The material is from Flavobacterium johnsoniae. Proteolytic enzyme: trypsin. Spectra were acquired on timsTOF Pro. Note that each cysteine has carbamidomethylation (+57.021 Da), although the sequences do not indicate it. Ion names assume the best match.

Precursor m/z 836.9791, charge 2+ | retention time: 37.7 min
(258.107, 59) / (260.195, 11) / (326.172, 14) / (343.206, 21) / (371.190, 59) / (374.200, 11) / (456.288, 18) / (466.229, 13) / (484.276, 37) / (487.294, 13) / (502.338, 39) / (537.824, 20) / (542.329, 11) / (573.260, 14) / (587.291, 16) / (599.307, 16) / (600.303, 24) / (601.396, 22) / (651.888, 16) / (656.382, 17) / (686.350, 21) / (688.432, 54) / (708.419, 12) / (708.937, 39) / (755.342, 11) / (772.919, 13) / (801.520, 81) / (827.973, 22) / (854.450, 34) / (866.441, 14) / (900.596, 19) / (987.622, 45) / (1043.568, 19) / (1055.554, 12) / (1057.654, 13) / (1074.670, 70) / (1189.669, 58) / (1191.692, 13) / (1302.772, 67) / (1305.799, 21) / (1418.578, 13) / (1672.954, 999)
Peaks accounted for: 260.195 = y2 +LK; 502.338 = y4 +NK; 601.396 = y5 +V; 688.432 = y6 +S; 801.520 = y7 +L; 900.596 = y8 +V; 987.622 = y9 +S; 1074.670 = y10 +S; 537.824 = y10^2; 1189.669 = y11 +D; 1302.772 = y12 +I; 651.888 = y12^2; 708.419 = y13^2 +I; 258.107 = b3 +AGE; 371.190 = b4 +I; 484.276 = b5 +I; 599.307 = b6 +D; 755.342 = b8-H2O; 827.973 = precursor-H2O^2; 1672.954 = precursor
Suggested sequence: AGEIIDSSVLSVNKLK
Confidence in the match: 0.99
Could also be: nothing close
Mods: none
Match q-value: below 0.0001
Protein match: Isocitrate dehydrogenase [NADP] (SAMN05444388_10679, A0A1M5PWD0)
Position in protein: 219-234
Organism: Flavobacterium johnsoniae
Order taken from the database: A1-E3, N13-K14, L15-K16